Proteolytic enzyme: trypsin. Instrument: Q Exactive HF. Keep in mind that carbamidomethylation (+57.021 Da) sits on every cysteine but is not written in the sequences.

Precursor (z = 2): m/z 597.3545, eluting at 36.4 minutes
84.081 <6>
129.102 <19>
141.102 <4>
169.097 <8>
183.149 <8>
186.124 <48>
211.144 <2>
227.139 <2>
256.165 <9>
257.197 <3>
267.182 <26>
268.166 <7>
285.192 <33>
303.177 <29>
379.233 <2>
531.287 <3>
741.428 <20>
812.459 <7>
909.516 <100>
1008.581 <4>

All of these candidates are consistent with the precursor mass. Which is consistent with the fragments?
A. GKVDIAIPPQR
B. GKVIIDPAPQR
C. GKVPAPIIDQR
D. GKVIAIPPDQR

Chosen: C (GKVPAPIIDQR). b and y ions matched in the spectrum: 5 for A, 5 for B, 8 for C and 5 for D.

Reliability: 0.99
Fragment annotation: y2 (303.177) | y4 (531.287) | y6 (741.428) | y7 (812.459) | y8 (909.516) | y9 (1008.581) | b2 (186.124) | b3 (285.192) | b2-NH3 (169.097) | b3-H2O (267.182) | b3-NH3 (268.166) | a3 (257.197) | int(PI-CO) (183.149) | int(PI) (211.144) | int(PAPI) (379.233) | imm K-NH3 (84.081)